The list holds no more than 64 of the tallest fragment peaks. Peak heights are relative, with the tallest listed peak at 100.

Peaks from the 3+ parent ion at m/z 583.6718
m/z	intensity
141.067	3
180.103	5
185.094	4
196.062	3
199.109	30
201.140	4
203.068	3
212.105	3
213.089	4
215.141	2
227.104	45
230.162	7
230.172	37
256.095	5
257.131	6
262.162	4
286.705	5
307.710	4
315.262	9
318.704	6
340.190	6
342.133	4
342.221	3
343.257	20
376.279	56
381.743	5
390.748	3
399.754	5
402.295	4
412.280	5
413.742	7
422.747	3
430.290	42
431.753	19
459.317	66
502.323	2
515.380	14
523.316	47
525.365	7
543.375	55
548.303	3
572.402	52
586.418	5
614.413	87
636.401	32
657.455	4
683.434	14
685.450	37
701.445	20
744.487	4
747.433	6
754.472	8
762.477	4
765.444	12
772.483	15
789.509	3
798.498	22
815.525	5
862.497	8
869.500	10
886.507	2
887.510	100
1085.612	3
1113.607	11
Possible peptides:
* (+229.16)-LSIAASDPELM(+15.99)K(+229.16): secure, 99%
Modified residues: a TMT 6/10/11-plex tag on the N-terminus, oxidation on M11 and a TMT 6/10/11-plex tag on K12
Cleavages seen: 11 of 11
Protein match: Peptidase M29 aminopeptidase II (Dhaf_2902, B8FYK2)
Organism: Desulfitobacterium hafniense
Precursor neutral mass: 1747.994 Da
Cleavage: one end was not made by the enzyme
Order taken from the database: none
Peak identities: int. DP-CO 185.094 | int. PE-CO 199.109 | int. SD 203.068 | int. DP 213.089 | int. PE 227.104 | y(2)-CH4SO++ 230.162 | cleaved tag 230.172 | y(2)++ 262.162 | y(3)-CH4SO++ 286.705 | a(1) 315.262 | y(3)++ 318.704 | int. PEL 340.190 | int. DPE 342.133 | b(1) 343.257 | y(1) 376.279 | y(5)-CH4SO++ 399.754 | a(2) 402.295 | b(2)-H2O 412.280 | y(5)-H2O++ 422.747 | b(2) 430.290 | y(5)++ 431.753 | y(2)-CH4SO 459.317 | a(3) 515.380 | y(2) 523.316 | b(3)-H2O 525.365 | b(3) 543.375 | y(3)-CH4SO 572.402 | a(4) 586.418 | b(4) 614.413 | y(3) 636.401 | a(5) 657.455 | b(5) 685.450 | y(4)-CH4SO 701.445 | a(6) 744.487 | y(4)-H2O 747.433 | b(6)-H2O 754.472 | y(4) 765.444 | b(6) 772.483 | y(5)-CH4SO 798.498 | y(5) 862.497 | b(7)-H2O 869.500 | b(7) 887.510 | a(9) 1085.612 | b(9) 1113.607

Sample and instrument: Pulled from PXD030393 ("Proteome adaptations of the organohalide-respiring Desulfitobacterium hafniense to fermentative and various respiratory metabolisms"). Biological source: Desulfitobacterium hafniense DCB-2. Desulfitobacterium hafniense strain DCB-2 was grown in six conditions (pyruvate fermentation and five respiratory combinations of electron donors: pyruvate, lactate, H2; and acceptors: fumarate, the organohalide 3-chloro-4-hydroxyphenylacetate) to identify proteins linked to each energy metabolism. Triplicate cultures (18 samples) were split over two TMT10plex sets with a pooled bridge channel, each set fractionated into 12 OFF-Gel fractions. The digestion used trypsin. Fragmentation: HCD; instrument: Orbitrap Fusion Lumos.